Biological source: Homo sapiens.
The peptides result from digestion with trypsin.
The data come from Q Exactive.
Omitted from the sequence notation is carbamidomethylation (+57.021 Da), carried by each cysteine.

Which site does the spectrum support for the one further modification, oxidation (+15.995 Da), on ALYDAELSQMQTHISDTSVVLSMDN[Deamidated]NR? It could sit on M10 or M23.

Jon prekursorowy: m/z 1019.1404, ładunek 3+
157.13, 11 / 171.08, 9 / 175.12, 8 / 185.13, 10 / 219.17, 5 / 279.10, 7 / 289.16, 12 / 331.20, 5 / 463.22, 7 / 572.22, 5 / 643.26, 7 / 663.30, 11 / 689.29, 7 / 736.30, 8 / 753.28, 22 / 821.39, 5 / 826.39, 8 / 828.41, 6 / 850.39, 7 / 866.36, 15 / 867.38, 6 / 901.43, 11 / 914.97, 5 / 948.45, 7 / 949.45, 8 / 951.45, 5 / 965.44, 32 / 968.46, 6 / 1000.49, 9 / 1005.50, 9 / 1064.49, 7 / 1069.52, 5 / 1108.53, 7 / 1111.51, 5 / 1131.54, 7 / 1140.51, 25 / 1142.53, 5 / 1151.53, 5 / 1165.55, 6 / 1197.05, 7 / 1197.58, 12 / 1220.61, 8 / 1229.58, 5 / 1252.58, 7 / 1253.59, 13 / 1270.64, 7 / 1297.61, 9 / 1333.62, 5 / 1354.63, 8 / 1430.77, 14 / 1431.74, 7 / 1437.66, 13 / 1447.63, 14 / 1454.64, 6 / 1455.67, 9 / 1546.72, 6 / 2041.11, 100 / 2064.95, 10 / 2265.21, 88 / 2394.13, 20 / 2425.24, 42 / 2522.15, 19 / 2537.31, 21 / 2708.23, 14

Site assignment: M23 (ALYDAELSQMQTHISDTSVVLSM[Oxidation]DN[Deamidated]NR). Take y6 at 753.28, y7 at 866.36 and y8 at 965.44: this evidence fits M23 and not M10.

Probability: 90%
Also possible: ALYDAELSQMQTHISDTSVVLSM[Oxidation]DNN[Deamidated]R - 5%
Annotated peaks for the leading candidate: {"y1": 175.12, "y2": 289.16, "y6": 753.28, "y7": 866.36, "y8": 965.44, "y9": 1064.49, "y10": 1151.53, "y11": 1252.58, "y13": 1454.64, "y18": 2064.95, "y20++": 1140.51, "y21++": 1197.05, "y22": 2522.15, "y24": 2708.23, "y24++": 1354.63, "b2": 185.13, "b4": 463.22, "b6": 663.30, "b12-H2O": 1333.62, "a2": 157.13}